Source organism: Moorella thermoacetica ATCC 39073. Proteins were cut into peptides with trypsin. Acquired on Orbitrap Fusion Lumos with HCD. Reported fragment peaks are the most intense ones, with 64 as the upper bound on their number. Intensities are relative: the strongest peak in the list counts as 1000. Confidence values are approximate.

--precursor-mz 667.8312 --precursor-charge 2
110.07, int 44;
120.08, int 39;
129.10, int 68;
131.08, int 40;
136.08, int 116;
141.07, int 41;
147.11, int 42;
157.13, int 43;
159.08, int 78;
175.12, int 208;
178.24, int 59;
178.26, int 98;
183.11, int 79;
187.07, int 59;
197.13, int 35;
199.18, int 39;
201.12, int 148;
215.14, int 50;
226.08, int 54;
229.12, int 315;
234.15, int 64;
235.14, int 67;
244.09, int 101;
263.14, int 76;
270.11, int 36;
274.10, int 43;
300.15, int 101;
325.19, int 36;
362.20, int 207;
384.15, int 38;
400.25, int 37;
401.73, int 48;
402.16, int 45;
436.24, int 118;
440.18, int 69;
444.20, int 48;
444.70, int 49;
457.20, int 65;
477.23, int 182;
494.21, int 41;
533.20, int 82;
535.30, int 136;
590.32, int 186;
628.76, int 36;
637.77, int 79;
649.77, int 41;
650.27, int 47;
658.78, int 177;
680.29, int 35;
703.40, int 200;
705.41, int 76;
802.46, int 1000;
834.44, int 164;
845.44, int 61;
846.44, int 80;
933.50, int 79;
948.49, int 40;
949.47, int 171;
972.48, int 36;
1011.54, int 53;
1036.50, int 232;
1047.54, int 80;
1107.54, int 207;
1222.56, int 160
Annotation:
imm F: 120.08
a2: 131.08
b2-H2O: 141.07
b2: 159.08
y1: 175.12
b3-H2O: 270.11
b4-H2O: 384.15
y8++: 401.73
b4: 402.16
y4: 436.24
b5: 533.20
y5: 535.30
y7: 705.41
y8: 802.46
y9: 933.50
y10: 1047.54
First choice: GTENMPGIVGFGR
Estimated confidence: 99%
Other contenders: none found
Chemical formula: C57H91N17O18S
Monoisotopic mass: 1333.6449 Da
Mass error: +2.2 ppm
Intensity explained: 33%
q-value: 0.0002
Observed mass: 1333.648 Da